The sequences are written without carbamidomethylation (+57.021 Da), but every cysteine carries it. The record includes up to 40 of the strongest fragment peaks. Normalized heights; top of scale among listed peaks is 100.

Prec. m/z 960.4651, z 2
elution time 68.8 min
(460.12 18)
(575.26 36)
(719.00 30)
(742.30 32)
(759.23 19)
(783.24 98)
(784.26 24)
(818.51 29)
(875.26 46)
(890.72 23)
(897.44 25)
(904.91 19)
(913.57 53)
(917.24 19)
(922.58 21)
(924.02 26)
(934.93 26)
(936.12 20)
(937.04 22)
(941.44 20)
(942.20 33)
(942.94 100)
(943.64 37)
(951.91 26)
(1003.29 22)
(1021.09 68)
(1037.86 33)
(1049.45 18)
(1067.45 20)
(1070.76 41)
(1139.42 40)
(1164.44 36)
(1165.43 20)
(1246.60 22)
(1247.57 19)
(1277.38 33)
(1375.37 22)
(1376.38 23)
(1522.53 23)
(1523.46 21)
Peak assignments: 875.26 [y7], 575.26 [y5], 818.51 [y13^2+], 1376.38 [y11 13C], 1522.53 [y12], 1003.29 [y8], 1375.37 [y11], 1246.60 [y10], 1523.46 [y12 13C], 1247.57 [y10 13C], 917.24 [b8], 460.12 [y4]
Peptide candidates: {"GNLLFEQDQNWDTALR": 0.99}
Modifications: none | Chemical formula: C84H126N24O28 | Theoretical neutral mass: 1918.9173 Da | Bonds covered: 8 of 15

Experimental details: The proteins were cleaved with trypsin. Fragment ions were generated by CID. Fragments were measured at unit resolution, so match them within 0.5 m/z.